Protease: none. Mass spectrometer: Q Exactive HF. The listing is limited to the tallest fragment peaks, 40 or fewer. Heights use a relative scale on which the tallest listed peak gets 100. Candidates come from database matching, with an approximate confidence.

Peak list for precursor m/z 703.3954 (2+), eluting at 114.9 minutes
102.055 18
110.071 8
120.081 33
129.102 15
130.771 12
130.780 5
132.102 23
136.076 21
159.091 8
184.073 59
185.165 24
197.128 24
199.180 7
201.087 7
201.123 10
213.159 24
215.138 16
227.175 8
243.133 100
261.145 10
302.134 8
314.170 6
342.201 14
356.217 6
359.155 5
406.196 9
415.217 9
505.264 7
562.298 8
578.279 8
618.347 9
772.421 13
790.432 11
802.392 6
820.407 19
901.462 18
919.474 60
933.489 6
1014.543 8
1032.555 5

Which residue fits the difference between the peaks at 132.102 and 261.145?
The step is 129.043; glutamate (E) has residue mass 129.043 and matches it.

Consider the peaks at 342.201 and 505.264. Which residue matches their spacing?
Peak-to-peak difference 163.063; matches tyrosine (Y), residue mass 163.063.

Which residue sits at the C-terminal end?
L/I, that is, leucine or isoleucine.

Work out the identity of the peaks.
{"Imm-E": 102.055, "y1+": 132.102, "Imm-Y": 136.076, "a2+": 185.165, "int LT-H2O": 197.128, "int IL-CO": 199.180, "int AE": 201.087, "b2+": 213.159, "int LT": 215.138, "int IL": 227.175, "y2-H2O+": 243.133, "y2+": 261.145, "int TAE": 302.134, "int AEI": 314.170, "b3+": 342.201, "y3-H2O+": 356.217, "int LEY": 406.196, "int LTAE": 415.217, "b4+": 505.264, "b5+": 618.347, "b7-H2O+": 772.421, "b7+": 790.432, "b8-H2O+": 901.462, "b8+": 919.474, "b9-H2O+": 1014.543, "b9+": 1032.555}

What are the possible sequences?
VLEYLTAEILEL, probability 0.99

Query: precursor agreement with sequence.
Using the theoretical m/z of 703.3949, one obtains an error of +0.7 ppm.

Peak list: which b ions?
b2, b3, b4, b5, b7, b8 and b9.